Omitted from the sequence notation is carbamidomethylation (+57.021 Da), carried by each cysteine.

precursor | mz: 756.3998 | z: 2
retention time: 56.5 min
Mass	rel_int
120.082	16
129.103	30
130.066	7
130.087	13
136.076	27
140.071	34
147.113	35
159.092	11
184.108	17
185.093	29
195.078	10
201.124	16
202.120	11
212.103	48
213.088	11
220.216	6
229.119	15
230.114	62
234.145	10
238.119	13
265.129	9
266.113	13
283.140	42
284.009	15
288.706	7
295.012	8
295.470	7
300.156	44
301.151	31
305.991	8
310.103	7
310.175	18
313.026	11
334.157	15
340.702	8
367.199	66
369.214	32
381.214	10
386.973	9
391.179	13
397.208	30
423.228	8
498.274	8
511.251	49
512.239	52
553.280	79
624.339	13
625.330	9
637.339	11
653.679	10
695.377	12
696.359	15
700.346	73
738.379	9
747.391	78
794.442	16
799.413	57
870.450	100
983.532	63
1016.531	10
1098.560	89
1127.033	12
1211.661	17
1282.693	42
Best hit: QTALDIAVFWGYK
Confidence: confident
PTMs: none
Molecular formula: C73H106N16O19
Taxon: Homo sapiens
Order not shown by the fragments: Q1-T2
Labelled peaks:
m/z 120.082: imm(F)
m/z 129.103: y1-H2O
m/z 130.087: y1-NH3
m/z 136.076: imm(Y)
m/z 147.113: y1
m/z 159.092: imm(W)
m/z 201.124: internal LD-CO
m/z 202.120: a2
m/z 212.103: b2-H2O
m/z 213.088: b2-NH3
m/z 229.119: internal LD
m/z 230.114: b2
m/z 283.140: b3-H2O
m/z 300.156: internal ALD
m/z 301.151: b3
m/z 310.175: y2
m/z 334.157: internal FW
m/z 367.199: y3
m/z 391.179: internal FWG
m/z 397.208: b4-NH3
m/z 511.251: b5-H2O
m/z 512.239: b5-NH3
m/z 553.280: y4
m/z 624.339: b6-H2O
m/z 695.377: b7-H2O
m/z 696.359: b7-NH3
m/z 700.346: y5
m/z 747.391: parent-H2O^2
m/z 794.442: b8-H2O
m/z 799.413: y6
m/z 870.450: y7
m/z 983.532: y8
m/z 1098.560: y9
m/z 1211.661: y10
m/z 1282.693: y11

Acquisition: The sample is from Homo sapiens. Protease for the digest: trypsin. Precursor fragmentation: HCD.